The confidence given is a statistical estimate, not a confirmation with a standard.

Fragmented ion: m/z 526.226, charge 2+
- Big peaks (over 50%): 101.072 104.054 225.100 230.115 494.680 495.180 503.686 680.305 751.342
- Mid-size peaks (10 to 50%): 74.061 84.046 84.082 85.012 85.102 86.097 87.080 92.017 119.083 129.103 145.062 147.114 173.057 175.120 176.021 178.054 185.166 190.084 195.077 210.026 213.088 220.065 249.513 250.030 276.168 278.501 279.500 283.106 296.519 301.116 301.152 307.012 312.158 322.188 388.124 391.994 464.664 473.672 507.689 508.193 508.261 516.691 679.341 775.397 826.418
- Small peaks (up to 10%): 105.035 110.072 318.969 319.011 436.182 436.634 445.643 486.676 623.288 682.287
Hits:
  DGQAGDGEFR 99%
Calculated mass: 1050.4367 Da | Explained intensity: 22% | Backbone bonds with an ion: 7 of 9 | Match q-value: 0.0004 | Observed mass: 1050.437 Da | Stretches of unproven order: D1-G2, G7-E8
Ion assignments: 175.12 (y1); 322.19 (y2); 508.26 (y4); 623.29 (y5); 680.31 (y6); 751.34 (y7); 173.06 (b2); 301.12 (b3); 283.11 (b3-H2O); 145.06 (a2); 84.05 (imm. E-H2O); 101.07 (imm. Q)

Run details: Digestion of the proteins employed trypsin. Mass spectrometer used: Q Exactive.